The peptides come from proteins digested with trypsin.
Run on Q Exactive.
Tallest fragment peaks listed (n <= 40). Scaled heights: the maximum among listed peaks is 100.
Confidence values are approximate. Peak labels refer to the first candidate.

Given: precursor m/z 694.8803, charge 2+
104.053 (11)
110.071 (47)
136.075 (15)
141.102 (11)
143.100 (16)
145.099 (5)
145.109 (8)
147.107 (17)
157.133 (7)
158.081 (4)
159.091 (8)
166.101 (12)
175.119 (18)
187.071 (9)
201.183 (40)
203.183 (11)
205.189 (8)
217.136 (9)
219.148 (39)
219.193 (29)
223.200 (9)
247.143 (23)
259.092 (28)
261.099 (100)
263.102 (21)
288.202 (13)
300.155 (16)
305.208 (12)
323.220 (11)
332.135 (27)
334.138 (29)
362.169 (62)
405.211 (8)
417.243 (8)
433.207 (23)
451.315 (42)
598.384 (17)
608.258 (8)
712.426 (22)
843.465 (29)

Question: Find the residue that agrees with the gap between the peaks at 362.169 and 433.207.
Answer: The gap equals 71.038 and corresponds to alanine (A), which has a residue mass of 71.037.

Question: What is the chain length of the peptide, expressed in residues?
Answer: 9 residues long.

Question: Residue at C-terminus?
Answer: That is lysine (K).

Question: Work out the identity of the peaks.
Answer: 104.05 is imm. M; 219.15 is a2+; 247.14 is b2+; 300.16 is internal DAI; 334.14 is internal FDA; 362.17 is b3+; 405.21 is a4+; 433.21 is b4+; 451.32 is y1+; 598.38 is y2+; 712.43 is y3+; 843.47 is y4+

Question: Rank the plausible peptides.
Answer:
1. VFDAIMNFK[+304.2054] (prob. 0.99)